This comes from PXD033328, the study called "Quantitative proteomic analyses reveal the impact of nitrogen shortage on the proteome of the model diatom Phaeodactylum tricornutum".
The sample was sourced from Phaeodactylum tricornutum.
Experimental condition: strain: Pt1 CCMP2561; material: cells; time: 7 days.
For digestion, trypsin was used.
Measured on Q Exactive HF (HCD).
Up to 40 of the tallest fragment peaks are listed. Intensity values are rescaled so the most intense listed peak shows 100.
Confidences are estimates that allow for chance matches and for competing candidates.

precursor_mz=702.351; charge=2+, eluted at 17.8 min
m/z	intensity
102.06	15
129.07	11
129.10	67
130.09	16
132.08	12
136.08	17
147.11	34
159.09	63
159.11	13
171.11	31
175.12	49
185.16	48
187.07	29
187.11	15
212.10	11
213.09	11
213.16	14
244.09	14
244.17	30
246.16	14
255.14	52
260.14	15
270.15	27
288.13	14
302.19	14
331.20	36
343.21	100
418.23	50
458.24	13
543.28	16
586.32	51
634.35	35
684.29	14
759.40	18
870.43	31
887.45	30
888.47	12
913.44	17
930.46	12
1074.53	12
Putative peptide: VSTWQDGK[+43.0058]QSPK, probability 0.35
Marked peaks: y(1)-H2O+ 129.10 | Imm-W 159.09 | y(3)+ 331.20 | y(1)+ 147.11 | y(2)+ 244.17 | b(3)-H2O+ 270.15 | y(8)-NH3+ 913.44 | y(1)-NH3+ 130.09 | b(2)+ 187.11 | a(2)+ 159.11 | y(8)+ 930.46